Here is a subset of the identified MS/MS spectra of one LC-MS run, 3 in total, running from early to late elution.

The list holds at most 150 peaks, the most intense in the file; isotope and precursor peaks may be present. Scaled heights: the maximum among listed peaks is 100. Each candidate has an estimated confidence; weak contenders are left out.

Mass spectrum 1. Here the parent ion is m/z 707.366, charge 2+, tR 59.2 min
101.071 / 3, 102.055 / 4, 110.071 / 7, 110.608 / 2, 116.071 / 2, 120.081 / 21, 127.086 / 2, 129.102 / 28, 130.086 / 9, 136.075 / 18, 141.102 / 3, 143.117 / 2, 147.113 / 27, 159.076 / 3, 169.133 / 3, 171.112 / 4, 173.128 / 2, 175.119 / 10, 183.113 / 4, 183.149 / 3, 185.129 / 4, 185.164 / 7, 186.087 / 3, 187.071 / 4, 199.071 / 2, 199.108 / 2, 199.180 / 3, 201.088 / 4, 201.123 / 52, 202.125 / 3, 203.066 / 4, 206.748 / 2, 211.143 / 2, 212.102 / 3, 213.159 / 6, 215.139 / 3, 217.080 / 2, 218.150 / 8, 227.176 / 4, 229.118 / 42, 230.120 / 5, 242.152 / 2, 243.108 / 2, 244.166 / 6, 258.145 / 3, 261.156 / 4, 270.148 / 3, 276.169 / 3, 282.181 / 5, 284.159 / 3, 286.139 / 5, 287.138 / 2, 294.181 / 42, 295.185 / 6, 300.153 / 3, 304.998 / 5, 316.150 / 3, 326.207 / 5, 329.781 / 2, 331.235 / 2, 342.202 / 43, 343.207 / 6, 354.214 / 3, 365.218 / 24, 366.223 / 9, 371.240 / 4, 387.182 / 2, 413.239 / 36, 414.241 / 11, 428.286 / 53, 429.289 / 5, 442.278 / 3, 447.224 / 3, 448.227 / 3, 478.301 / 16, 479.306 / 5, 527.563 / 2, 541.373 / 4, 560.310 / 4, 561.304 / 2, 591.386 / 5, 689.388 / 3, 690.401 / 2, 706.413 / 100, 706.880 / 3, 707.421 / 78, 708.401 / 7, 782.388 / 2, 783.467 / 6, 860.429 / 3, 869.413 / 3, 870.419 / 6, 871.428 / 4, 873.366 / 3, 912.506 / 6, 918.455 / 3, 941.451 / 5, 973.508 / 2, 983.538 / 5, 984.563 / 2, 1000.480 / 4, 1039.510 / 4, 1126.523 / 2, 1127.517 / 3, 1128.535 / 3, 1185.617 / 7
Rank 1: DLSDAENQIPLAK (confident)
Formula: C60H100N16O23; Theoretical neutral mass: 1412.7147 Da; Matched intensity: 30%; Observed mass: 1412.717 Da
Annotation: 428.286 -> y4, 201.123 -> a2, 229.118 -> b2, 129.102 -> y1-H2O, 147.113 -> y1, 130.086 -> y1-NH3, 218.150 -> y2, 1185.617 -> y11, 912.506 -> y8, 783.467 -> y7, 429.289 -> y4 M+1, 983.538 -> y9, 230.120 -> b2 M+1, 282.181 -> int(PLA), 102.055 -> imm. E, 541.373 -> y5, 316.150 -> b3, 202.125 -> a2 M+1, 101.071 -> imm. Q, 873.366 -> b8, 331.235 -> y3

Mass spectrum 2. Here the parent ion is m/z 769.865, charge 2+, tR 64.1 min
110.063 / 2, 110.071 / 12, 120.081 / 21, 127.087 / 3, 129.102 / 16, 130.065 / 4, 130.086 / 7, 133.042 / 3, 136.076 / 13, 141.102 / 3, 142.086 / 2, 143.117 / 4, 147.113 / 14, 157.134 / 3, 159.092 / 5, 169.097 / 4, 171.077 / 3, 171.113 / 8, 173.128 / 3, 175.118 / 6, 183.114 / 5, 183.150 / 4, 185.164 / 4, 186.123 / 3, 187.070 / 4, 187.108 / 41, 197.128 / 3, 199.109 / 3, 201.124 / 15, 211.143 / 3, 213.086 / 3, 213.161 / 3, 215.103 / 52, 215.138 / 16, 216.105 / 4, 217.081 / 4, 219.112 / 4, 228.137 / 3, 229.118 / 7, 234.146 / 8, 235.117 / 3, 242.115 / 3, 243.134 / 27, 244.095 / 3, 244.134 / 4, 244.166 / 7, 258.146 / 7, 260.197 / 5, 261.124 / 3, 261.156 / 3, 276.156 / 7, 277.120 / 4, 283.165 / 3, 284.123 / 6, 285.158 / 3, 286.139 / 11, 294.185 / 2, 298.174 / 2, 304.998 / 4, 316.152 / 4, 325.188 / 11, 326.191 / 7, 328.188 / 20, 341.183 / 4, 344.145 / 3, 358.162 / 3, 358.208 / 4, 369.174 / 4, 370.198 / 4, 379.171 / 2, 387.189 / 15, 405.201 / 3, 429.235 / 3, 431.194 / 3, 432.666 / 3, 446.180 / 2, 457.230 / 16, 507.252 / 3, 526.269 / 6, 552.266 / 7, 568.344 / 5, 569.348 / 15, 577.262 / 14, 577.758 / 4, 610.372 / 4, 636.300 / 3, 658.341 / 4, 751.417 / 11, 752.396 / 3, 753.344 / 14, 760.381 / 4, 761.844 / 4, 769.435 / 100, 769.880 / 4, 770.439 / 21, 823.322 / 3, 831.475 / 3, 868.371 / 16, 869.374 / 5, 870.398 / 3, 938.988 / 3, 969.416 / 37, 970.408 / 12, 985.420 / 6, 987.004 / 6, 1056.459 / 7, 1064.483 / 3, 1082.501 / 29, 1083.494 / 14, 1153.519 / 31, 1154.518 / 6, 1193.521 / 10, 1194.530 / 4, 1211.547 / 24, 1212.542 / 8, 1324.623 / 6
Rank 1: DVIELTDSNFEEK (confident)
Formula: C66H103N15O27; Theoretical neutral mass: 1537.7148 Da; Matched intensity: 45%; Observed mass: 1537.715 Da
Annotation: 215.103 -> b2, 187.108 -> a2, 969.416 -> y8, 1082.501 -> y9, 243.134 -> int(IE), 1211.547 -> y10, 120.081 -> imm. F, 328.188 -> b3, 457.230 -> b4, 129.102 -> y1-H2O, 215.138 -> int(LT), 868.371 -> y7, 387.189 -> y3-H2O, 147.113 -> y1, 753.344 -> y6, 1193.521 -> y10-H2O, 1212.542 -> y10 M+1, 258.146 -> y2-H2O, 130.086 -> y1-NH3, 552.266 -> y4, 276.156 -> y2, 1324.623 -> y11, 869.374 -> y7 M+1, 1194.530 -> y10-H2O M+1, 217.081 -> int(TD), 216.105 -> b2 M+1, 185.164 -> int(VI-CO), 277.120 -> int(FE), 405.201 -> y3, 1064.483 -> y9-H2O, 197.128 -> int(LT-H2O), 429.235 -> a4, 213.161 -> int(VI)

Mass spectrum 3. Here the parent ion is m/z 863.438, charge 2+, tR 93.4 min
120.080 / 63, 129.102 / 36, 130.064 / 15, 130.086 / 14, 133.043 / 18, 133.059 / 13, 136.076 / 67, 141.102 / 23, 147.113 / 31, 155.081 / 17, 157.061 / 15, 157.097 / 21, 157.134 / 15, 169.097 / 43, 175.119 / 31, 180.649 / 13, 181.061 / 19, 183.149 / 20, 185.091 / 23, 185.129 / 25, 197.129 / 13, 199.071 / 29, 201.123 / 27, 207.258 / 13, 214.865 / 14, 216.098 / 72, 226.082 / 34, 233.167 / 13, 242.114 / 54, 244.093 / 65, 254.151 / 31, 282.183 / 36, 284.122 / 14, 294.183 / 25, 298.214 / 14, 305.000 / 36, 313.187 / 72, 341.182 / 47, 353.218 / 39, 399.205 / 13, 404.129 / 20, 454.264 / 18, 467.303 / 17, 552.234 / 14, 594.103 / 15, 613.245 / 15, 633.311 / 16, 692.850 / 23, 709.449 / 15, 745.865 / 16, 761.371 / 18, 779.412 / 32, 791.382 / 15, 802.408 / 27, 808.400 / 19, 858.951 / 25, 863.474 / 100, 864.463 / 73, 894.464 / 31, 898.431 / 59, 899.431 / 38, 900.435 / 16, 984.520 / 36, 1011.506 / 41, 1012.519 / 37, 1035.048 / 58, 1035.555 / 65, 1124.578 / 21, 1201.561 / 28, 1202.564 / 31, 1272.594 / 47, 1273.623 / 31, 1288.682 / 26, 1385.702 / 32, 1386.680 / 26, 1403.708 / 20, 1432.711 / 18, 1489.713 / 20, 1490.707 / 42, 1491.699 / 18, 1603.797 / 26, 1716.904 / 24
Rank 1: SPGVLAGC(cam)PFFEAVFK (confident)
Formula: C82H120N18O21S; Theoretical neutral mass: 1724.8596 Da; Matched intensity: 26%; Observed mass: 1724.861 Da
Annotation: 313.187 -> a4, 120.080 -> imm. F, 242.114 -> b3, 1272.594 -> y11, 341.182 -> b4, 129.102 -> y1-H2O, 984.520 -> y8, 1385.702 -> y12, 1202.564 -> y10 M+1, 147.113 -> y1, 254.151 -> int(PGV), 1201.561 -> y10, 294.183 -> y2, 185.091 -> b2, 157.097 -> a2, 1432.711 -> b14, 133.043 -> imm. C(cam), 454.264 -> b5, 130.086 -> y1-NH3
Probable co-eluting peptide: NEC(cam)DPALALLSDYILHQNNVMR (3+), giving 175.119 -> y1, 244.093 -> b2, 633.311 -> y5, 761.371 -> y6, 898.431 -> y7, 1489.713 -> y12

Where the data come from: The proteins were cleaved with trypsin. Fragment spectra were generated by HCD and measured on Q Exactive HF-X.